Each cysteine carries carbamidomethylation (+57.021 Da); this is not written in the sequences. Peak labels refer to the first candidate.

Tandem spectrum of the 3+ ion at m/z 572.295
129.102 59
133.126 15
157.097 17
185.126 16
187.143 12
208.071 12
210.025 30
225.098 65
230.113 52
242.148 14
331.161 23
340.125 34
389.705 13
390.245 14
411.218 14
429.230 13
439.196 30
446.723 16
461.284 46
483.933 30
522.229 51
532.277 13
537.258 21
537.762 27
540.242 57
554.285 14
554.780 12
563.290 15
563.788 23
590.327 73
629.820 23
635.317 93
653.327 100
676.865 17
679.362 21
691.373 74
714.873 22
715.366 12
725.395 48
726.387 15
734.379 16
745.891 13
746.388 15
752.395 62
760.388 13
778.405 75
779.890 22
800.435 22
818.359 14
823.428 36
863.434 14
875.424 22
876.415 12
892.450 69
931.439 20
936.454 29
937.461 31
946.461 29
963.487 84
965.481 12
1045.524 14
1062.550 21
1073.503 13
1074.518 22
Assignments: y3 +SRK (390.245) | y4 +A (461.284) | y5 +E (590.327) | y6 +T (691.373) | y7 +S (778.405) | y7++ (389.705) | y8 +N (892.450) | y8++ (446.723) | y9 +A (963.487) | y10 +V (1062.550) | y14++ (745.891) | b2 +SH (225.098) | b3 +D (340.125) | b4 +V (439.196) | b5 +T (540.242) | b6 +I (653.327) | b7 +V (752.395) | b8 +A (823.428) | b9 +N (937.461) | b11++ +ST (563.290) | y1-H2O (129.102) | y7-H2O (760.388) | y8-NH3 (875.424) | y9-NH3 (946.461) | y10-NH3 (1045.524) | b5-H2O (522.229) | b6-H2O (635.317) | b7-H2O (734.379) | y14++ M+1 (746.388)
Peptide: SHDVTIVANSTEASRK (confidence 99%)
Modified residues: none; Formula: C70H119N23O27; Matched intensity: 64%; Neutral mass: 1713.863 Da; Specificity: one end was not made by the enzyme; Order taken from the database: S1-H2, S14-K16

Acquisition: The protease here was trypsin. Fragmentation: HCD; instrument: Orbitrap Fusion.